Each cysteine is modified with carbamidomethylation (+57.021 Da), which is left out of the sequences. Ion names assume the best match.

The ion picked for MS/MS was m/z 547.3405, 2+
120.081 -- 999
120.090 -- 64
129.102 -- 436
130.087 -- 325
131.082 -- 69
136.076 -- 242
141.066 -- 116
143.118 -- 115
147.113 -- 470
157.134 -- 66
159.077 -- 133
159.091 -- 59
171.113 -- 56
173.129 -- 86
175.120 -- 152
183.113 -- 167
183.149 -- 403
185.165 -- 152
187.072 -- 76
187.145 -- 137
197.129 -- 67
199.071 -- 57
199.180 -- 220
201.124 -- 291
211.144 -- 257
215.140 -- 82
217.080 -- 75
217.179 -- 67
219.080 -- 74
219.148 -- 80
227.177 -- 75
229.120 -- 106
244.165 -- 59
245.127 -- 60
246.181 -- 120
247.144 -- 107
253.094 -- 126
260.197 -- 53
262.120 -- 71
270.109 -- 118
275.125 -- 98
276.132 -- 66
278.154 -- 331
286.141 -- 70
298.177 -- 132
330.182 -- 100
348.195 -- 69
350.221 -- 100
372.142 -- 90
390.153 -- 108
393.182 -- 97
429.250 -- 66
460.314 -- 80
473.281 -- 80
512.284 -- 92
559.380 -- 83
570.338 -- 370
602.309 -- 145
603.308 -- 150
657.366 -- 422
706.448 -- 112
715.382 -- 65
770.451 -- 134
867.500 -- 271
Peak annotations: 175.12 = y1, 199.18 = a2, 227.18 = b2, 473.28 = y5, 570.34 = y6, 657.37 = y7, 770.45 = y8, 867.50 = y9
Hits: {"ILPLSPGGIAR": "99%"}
Modified residues: none
Molecular formula: C50H88N14O13
Precursor error: +0.8 ppm
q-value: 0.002
Order not shown by the fragments: G7-A10

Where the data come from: Species in the dataset: Candida albicans and Proteus mirabilis HI4320. Experimental condition: strain: HI4320; medium: KBM cell culture medium; treatment: none (unconditioned medium); time: 5 h. Enzymatic digestion was performed using trypsin. The instrument in this experiment was Q Exactive HF.